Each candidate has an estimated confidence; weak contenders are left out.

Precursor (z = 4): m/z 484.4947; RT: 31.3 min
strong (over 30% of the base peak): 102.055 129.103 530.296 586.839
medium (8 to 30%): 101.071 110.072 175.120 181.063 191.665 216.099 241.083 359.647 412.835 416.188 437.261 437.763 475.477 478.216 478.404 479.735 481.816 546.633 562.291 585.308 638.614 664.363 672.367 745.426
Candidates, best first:
#1 TNQTM(+15.99)GNIGEKAQAAKEK [high]
Calculated monoisotopic mass: 1933.9527 Da
Precursor error: -1.6 ppm
Matched intensity: 57%
Backbone bonds with an ion: 6 of 17
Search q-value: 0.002
Precursor neutral mass: 1933.950 Da
Order taken from the database: T1-N2, Q3-M5, G6-N7, G9-E10, A12-K18
Fragment ions: immonium Q 101.071, immonium E 102.055, y1-H2O 129.103, b2 216.099, y8(2+) 437.261, y8(2+) iso1 437.763, y10(2+) 530.296, y11(2+) 586.839, y13(2+) 672.367, y7 745.426

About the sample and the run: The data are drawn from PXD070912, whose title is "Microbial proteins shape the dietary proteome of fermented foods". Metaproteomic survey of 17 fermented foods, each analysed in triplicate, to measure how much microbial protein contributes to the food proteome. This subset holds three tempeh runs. Recorded for this sample: material: tempeh; extract: SDS lysate, S-Trap tryptic peptides. The digest was prepared with trypsin. Spectra from Orbitrap Exploris 480, fragmentation method HCD.